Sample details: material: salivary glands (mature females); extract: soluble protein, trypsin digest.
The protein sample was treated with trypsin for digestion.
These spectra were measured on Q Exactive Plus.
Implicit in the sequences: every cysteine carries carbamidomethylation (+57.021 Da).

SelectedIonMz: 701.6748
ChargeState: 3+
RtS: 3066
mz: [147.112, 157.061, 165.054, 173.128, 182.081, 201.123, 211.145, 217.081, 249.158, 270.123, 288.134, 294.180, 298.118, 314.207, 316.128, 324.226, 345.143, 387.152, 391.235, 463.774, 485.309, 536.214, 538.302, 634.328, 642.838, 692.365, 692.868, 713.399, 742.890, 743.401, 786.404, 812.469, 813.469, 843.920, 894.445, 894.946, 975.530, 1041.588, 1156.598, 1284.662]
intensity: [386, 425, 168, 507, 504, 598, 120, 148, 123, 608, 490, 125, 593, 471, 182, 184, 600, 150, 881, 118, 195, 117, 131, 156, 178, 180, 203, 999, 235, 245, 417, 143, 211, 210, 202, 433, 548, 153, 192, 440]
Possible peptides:
  EWTDSTVQDDIKFFPFK	99%
Calculated mass: 2101.9997 Da | Backbone bonds with an ion: 14 of 16 | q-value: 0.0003
Matched peaks: y3 = 391.235, b2-H2O = 298.118, a2 = 288.134, y10 = 1284.662, y13²⁺ = 786.404, y1 = 147.112, y12²⁺ = 742.890, y6 = 813.469, y14²⁺ = 843.920, y11²⁺+i = 692.868, y15²⁺ = 894.445, y9 = 1156.598, b2 = 316.128, y11²⁺ = 692.365, y10²⁺ = 642.838, y10-NH3²⁺ = 634.328, y8 = 1041.588, internal-TD = 217.081, y4 = 538.302, y2 = 294.180, y7²⁺ = 463.774
Likely also present: SIIIYVPMPQLK/2 at m/z 701.41, with b2 = 201.123, b3 = 314.207, y4 = 485.309, y6 = 713.399, y7 = 812.469, y8 = 975.530